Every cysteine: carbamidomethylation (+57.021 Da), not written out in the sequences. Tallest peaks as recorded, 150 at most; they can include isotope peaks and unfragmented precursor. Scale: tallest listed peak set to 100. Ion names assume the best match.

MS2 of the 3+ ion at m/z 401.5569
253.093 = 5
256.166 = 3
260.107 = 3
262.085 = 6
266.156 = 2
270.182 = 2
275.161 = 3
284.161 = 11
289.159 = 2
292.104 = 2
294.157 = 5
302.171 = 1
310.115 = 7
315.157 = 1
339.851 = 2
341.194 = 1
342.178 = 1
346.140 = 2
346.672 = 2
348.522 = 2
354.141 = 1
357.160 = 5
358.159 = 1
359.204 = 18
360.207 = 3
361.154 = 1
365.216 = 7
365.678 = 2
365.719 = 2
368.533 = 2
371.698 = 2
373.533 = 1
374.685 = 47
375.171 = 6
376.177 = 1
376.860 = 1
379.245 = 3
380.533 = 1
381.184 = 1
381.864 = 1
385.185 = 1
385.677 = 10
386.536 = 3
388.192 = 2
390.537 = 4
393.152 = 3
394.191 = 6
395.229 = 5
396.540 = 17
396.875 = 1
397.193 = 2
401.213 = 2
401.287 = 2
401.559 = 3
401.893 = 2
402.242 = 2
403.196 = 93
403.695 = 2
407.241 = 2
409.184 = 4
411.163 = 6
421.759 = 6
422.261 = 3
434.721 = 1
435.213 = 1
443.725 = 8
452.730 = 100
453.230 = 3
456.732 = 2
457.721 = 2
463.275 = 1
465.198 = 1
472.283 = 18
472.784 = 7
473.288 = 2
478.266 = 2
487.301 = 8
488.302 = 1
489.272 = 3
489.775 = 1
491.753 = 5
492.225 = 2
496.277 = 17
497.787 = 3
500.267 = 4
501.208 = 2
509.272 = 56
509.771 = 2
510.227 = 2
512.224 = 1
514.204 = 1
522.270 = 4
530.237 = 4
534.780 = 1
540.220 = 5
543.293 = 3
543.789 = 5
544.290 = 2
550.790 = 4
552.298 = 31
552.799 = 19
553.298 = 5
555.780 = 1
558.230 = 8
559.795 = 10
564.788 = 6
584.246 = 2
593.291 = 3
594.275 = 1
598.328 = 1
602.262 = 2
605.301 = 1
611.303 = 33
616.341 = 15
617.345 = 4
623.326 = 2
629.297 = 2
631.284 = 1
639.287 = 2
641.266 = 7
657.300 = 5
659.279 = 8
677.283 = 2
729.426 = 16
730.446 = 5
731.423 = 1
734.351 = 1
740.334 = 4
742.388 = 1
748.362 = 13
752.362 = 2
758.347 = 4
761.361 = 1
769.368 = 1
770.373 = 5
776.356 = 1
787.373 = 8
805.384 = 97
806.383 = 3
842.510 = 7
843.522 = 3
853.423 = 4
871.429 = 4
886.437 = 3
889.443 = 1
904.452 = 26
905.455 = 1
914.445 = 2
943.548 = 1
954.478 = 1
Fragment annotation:
- 359.20: y(3) +PSR
- 487.30: y(4) +K
- 616.34: y(5) +E
- 729.43: y(6) +L
- 365.22: y(6)^2
- 842.51: y(7) +L
- 421.76: y(7)^2
- 472.28: y(8)^2 +T
- 552.30: y(9)^2 +C
- 368.53: y(9)^3
- 260.11: b(2) +VC
- 361.15: b(3) +T
- 341.19: y(3)-H2O
- 342.18: y(3)-NH3
- 598.33: y(5)-H2O
- 463.28: y(8)-H2O^2
- 543.29: y(9)-H2O^2
- 543.79: y(9)-NH3^2
- 401.56: parent^3
- 360.21: y(3)+i
- 365.72: y(6)^2+i
- 401.89: parent^3+i
- 422.26: y(7)^2+i
- 472.78: y(8)^2+i
- 473.29: y(8)^2+2i
- 488.30: y(4)+i
- 544.29: y(9)-NH3^2+i
- 552.80: y(9)^2+i
- 553.30: y(9)^2+2i
- 617.35: y(5)+i
Candidate sequences:
1. VCTLLEKPSR	very strong, 99%
Formula: C51H91N15O16S | Theoretical neutral mass: 1201.6489 Da | Mass error: -0.0 ppm | Protein: Hypoxanthine phosphoribosyltransferase (hpt, Q1D299) | Location: 126-135 | Organism: Myxococcus xanthus | Order not shown by the fragments: P8-R10
Likely interfering peptide: STLVGHDTFTK [z=3] - b(3) 302.17, y(3) 395.23, y(4) 496.28, y(5) 611.30, y(6) 748.36, y(7) 805.38, y(8) 904.45

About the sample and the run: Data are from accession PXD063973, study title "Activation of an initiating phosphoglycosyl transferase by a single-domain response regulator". The sample derives from Myxococcus xanthus DK 1622. The study asks how the phosphorylated single-domain response regulator EpsW activates exopolysaccharide biosynthesis in Myxococcus xanthus. It compares whole-cell proteomes of an epsW deletion mutant and wild type, and uses MiniTurbo proximity labelling (mTurbo-EpsW versus an sfGFP-mTurbo control) in wild type, difE and difD difG mutant backgrounds to find EpsW interaction partners. Experimental condition: strain: DK1622 background; material: cells. Digestion was done with trypsin. Spectra from Orbitrap Exploris 480, fragmentation method HCD.